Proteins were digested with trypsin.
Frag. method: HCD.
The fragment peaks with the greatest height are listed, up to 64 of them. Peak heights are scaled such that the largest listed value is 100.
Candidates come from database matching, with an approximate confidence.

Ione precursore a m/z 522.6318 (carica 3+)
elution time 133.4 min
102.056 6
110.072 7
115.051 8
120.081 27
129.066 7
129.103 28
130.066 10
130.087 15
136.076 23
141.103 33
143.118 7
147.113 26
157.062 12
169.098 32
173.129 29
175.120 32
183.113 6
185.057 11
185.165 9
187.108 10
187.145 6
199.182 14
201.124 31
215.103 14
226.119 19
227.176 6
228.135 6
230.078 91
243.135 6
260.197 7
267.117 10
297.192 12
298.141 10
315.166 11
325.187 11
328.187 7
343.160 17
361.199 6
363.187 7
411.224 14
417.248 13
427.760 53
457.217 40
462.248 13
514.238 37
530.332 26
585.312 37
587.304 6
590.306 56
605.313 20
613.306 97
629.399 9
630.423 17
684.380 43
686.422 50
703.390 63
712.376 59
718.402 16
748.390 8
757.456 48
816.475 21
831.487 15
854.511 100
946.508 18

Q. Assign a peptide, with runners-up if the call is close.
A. RGAGN[+0.9840]GVVPAGVILER (near certain, 99%)

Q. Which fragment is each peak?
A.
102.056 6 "imm. E"
110.072 7 "unassigned"
115.051 8 "unassigned"
120.081 27 "unassigned"
129.066 7 "unassigned"
129.103 28 "unassigned"
130.066 10 "unassigned"
130.087 15 "unassigned"
136.076 23 "unassigned"
141.103 33 "unassigned"
143.118 7 "unassigned"
147.113 26 "unassigned"
157.062 12 "unassigned"
169.098 32 "unassigned"
173.129 29 "unassigned"
175.120 32 "y1"
183.113 6 "unassigned"
185.057 11 "unassigned"
185.165 9 "unassigned"
187.108 10 "unassigned"
187.145 6 "unassigned"
199.182 14 "unassigned"
201.124 31 "unassigned"
215.103 14 "unassigned"
226.119 19 "int PAG"
227.176 6 "unassigned"
228.135 6 "int AGV"
230.078 91 "int GN[+0.9840]G"
243.135 6 "unassigned"
260.197 7 "unassigned"
267.117 10 "unassigned"
297.192 12 "unassigned"
298.141 10 "unassigned"
315.166 11 "unassigned"
325.187 11 "int VPAG"
328.187 7 "unassigned"
343.160 17 "unassigned"
361.199 6 "unassigned"
363.187 7 "unassigned"
411.224 14 "unassigned"
417.248 13 "y3"
427.760 53 "y8^2"
457.217 40 "b5"
462.248 13 "unassigned"
514.238 37 "b6"
530.332 26 "y4"
585.312 37 "a7"
587.304 6 "unassigned"
590.306 56 "unassigned"
605.313 20 "unassigned"
613.306 97 "b7"
629.399 9 "y5"
630.423 17 "unassigned"
684.380 43 "a8"
686.422 50 "y6"
703.390 63 "unassigned"
712.376 59 "b8"
718.402 16 "unassigned"
748.390 8 "unassigned"
757.456 48 "y7"
816.475 21 "unassigned"
831.487 15 "unassigned"
854.511 100 "y8"
946.508 18 "unassigned"

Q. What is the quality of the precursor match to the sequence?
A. Error +3.2 ppm vs. calculated m/z 522.6301.

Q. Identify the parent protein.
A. Mediator of DNA damage checkpoint protein 1 (MDC1, Q14676), residues 276 to 291.

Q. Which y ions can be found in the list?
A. y1, y3, y4, y5, y6, y7 and y8.